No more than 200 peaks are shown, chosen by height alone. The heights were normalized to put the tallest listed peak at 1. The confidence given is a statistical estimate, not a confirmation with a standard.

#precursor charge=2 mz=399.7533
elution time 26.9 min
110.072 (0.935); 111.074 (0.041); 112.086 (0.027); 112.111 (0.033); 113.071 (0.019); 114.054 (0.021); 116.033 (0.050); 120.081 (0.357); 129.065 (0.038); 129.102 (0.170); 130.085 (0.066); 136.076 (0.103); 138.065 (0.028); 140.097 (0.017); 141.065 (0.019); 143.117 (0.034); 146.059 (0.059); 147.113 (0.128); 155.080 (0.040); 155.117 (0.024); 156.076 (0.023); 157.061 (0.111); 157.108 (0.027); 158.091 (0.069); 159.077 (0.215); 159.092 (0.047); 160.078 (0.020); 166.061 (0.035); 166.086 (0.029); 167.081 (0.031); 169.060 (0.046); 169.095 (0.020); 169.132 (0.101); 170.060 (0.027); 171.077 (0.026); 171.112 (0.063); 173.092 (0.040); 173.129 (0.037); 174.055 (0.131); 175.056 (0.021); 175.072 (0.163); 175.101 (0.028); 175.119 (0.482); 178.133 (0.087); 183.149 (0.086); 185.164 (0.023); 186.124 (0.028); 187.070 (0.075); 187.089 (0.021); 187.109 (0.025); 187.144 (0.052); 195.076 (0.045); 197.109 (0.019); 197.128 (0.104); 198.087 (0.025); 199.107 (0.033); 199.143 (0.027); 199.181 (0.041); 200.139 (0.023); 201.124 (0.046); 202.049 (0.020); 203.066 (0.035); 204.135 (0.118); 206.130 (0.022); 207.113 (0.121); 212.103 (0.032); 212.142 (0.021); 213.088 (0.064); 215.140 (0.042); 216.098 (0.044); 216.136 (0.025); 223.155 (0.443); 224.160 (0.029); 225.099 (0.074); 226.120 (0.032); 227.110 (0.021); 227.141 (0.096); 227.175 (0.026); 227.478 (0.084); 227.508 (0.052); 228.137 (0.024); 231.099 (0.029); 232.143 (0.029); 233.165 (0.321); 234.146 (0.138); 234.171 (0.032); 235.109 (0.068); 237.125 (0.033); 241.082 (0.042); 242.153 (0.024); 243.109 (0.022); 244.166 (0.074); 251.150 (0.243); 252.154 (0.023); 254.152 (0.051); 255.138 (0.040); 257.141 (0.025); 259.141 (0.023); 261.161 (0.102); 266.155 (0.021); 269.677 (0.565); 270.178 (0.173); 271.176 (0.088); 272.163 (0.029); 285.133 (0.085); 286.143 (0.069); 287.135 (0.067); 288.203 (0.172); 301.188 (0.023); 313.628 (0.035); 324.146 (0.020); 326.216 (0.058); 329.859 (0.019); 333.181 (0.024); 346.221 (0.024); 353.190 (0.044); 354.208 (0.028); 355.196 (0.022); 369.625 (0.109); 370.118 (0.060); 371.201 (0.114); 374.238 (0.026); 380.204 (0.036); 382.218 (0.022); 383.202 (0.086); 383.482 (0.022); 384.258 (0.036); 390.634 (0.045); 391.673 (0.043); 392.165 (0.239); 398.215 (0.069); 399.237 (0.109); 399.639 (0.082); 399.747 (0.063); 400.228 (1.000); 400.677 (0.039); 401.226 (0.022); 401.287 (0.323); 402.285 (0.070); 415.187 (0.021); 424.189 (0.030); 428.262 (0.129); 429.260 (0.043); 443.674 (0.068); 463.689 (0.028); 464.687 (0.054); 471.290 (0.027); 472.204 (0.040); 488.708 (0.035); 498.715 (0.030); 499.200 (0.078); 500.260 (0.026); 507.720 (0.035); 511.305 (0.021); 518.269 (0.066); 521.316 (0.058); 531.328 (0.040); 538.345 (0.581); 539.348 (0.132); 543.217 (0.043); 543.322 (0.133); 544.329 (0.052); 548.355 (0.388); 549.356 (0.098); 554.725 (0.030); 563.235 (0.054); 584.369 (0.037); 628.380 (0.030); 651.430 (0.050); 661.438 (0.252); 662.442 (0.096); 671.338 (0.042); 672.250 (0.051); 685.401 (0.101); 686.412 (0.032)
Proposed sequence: LGPSRLR (very likely)
Formula: C34H63N13O9
Explained intensity: 8%
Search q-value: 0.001
Protein's organism: Bos taurus
Observed mass: 797.492 Da
Order not shown by the fragments: none
Peak labels:
112.086 → imm. R-NH3
143.117 → a2
157.108 → y1-H2O
158.091 → y1-NH3
171.112 → b2
175.119 → y1
271.176 → y2-NH3
288.203 → y2
355.196 → b4
399.747 → parent++
511.305 → b5
531.328 → y4
628.380 → y5
685.401 → y6

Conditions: This one is from Bos taurus. Digestion protease: trypsin. Precursors were fragmented using HCD; instrument: Q Exactive HF.